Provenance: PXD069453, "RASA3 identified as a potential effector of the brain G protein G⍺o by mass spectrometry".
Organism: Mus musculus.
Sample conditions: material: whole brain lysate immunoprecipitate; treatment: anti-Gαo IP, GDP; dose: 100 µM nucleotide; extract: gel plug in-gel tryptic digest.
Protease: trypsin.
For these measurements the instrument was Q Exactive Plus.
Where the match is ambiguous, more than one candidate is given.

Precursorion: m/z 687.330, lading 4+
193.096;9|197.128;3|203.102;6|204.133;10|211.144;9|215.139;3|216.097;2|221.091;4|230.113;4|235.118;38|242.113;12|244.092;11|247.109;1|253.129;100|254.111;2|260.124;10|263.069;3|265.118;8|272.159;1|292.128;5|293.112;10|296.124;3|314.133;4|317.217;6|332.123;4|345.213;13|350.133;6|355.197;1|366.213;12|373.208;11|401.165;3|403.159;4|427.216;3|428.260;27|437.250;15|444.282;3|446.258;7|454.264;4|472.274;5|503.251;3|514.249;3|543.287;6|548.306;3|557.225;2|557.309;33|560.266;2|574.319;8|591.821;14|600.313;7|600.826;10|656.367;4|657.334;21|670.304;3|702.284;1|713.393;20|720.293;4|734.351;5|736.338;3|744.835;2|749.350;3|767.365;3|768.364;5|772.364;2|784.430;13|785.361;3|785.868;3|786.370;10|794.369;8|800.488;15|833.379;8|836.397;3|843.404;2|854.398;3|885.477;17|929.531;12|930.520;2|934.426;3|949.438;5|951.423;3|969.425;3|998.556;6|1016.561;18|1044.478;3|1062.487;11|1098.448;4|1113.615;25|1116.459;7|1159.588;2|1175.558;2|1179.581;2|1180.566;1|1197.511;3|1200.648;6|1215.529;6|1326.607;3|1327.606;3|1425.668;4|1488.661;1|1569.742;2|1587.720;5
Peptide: TTGIVM(ox)DSGDGVTHTVPIYEGYALPH (prob. 0.98)
Modified residues: oxidation on M6 | Chemical formula: C121H184N30O41S | Monoisotopic mass: 2745.2956 Da | Bond coverage: 13 of 25 | Neutral mass: 2745.291 Da | Cleavage: one end was not made by the enzyme
What each peak is: 203.102: b2, 235.118: y2-H2O, 242.113: b3-H2O, 253.129: y2, 260.124: b3, 272.159: internal TGI, 292.128: internal GYA, 332.123: internal YEG-H2O, 345.213: a4, 350.133: internal YEG, 355.197: b4-H2O, 366.213: y3, 373.208: b4, 437.250: y4, 444.282: a5, 454.264: b5-H2O, 472.274: b5, 503.251: internal PIYE, 560.266: internal PIYEG, 600.313: y5, 657.334: y6, 744.835: b15++, 768.364: y7-H2O, 785.361: b16-H2O++, 785.868: b16-H2O++ M+1, 786.370: y7, 794.369: b16++, 949.438: y8, 1488.661: b15, 1587.720: b16